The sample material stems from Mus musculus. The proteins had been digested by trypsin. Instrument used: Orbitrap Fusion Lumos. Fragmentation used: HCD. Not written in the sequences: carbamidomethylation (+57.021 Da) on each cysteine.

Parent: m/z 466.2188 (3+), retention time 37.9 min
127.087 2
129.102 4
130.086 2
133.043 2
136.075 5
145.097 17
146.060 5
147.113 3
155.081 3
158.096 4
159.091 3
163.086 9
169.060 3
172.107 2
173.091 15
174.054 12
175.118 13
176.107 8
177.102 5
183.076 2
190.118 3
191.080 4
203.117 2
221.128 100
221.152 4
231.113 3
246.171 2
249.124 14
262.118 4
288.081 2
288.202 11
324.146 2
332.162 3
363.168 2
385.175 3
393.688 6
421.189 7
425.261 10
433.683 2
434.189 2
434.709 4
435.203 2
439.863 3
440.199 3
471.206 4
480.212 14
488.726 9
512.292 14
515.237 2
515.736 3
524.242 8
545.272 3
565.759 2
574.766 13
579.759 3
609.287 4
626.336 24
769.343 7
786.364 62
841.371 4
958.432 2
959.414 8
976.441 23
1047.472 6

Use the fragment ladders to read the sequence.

Since the precursor at m/z 466.2188 has charge 3+, its neutral mass is 1395.635 Da.

y ions read from the C-terminal end; the starting point is water plus a proton (19.018):
y1 175.118: +156.100 = R
y2 288.202: +113.084 = L/I
y3 425.261: +137.059 = H
y4 512.292: +87.031 = S
y5 626.336: +114.044 = N
y6 786.364: +160.028 = C(+57.02)
y7 976.441: +190.077 = W(+3.99)
y8 1047.472: +71.031 = A
From the end of the y ladder to the whole peptide (MH+): 349.17 = residues left unassigned

Result: <gap 349.17>AW[Trp->Kynurenin]CNSHLR, incomplete where a mass is shown. L stands for leucine or isoleucine, which have the same mass.

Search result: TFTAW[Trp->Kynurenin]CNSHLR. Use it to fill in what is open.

TFT accounts for the 349.17 gap (calc. 349.164).
Calculated mass 1395.635 Da; observed 1395.635 Da.

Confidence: 0.90
Assigned peaks: y1 at 175.118; y2 at 288.202; y3 at 425.261; y4 at 512.292; y5 at 626.336; y6 at 786.364; y6^2 at 393.688; y7 at 976.441; y7^2 at 488.726; y8 at 1047.472; y8^2 at 524.242; y9^2 at 574.766; b2 at 249.124; y6-NH3 at 769.343; y6-NH3^2 at 385.175; y7-H2O at 958.432; y7-NH3 at 959.414; y7-NH3^2 at 480.212; y8-H2O^2 at 515.237; y8-NH3^2 at 515.736; y9-H2O^2 at 565.759; b2-H2O at 231.113; b3-H2O at 332.162; a2 at 221.128; internal TA-CO at 145.097; internal TA-H2O at 155.081; internal TA at 173.091; internal AW[Trp->Kynurenin] at 262.118; internal TAW[Trp->Kynurenin] at 363.168; Imm-C(cam) at 133.043; Imm-W at 159.091